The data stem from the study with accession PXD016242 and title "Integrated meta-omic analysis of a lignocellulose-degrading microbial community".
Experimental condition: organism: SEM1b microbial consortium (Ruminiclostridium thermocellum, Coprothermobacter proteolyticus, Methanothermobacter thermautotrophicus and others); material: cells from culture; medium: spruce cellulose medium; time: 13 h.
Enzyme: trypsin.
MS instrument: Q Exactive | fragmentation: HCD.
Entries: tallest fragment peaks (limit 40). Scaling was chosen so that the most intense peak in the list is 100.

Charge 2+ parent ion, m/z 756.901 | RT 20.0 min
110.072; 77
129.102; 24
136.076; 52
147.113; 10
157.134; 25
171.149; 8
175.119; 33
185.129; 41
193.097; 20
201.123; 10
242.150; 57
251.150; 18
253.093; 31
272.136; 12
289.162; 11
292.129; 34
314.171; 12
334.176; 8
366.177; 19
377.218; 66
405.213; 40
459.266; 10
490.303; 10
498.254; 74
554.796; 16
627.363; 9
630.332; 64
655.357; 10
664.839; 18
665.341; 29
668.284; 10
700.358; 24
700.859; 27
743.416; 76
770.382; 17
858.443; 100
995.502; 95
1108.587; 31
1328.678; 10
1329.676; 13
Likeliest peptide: IAGYLHDIGNAVNR
Match confidence: almost certain
Molecular formula: C66H105N21O20; Calculated mass: 1511.7845 Da; Intensity explained: 89%; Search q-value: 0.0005; From protein: Metal dependent phosphohydrolase (Cthe_0905, A3DDW0); Position in protein: 65-78; Precursor neutral mass: 1511.787 Da; Stretches of unproven order: G9-N10, A11-V12
Assigned peaks: imm H = 110.072 | imm Y = 136.076 | a2+ = 157.134 | y1+ = 175.119 | b2+ = 185.129 | b3+ = 242.150 | internal LH = 251.150 | internal HD = 253.093 | y2-NH3+ = 272.136 | y2+ = 289.162 | internal AGY = 292.129 | internal GYL = 334.176 | internal LHD = 366.177 | a4+ = 377.218 | b4+ = 405.213 | y4+ = 459.266 | y9++ = 498.254 | y10++ = 554.796 | a6+ = 627.363 | y6+ = 630.332 | b6+ = 655.357 | y12++ = 664.839 | y13++ = 700.358 | y13++ M+1 = 700.859 | y7+ = 743.416 | b7+ = 770.382 | y8+ = 858.443 | y9+ = 995.502 | y10+ = 1108.587 | y12+ = 1328.678 | y12+ M+1 = 1329.676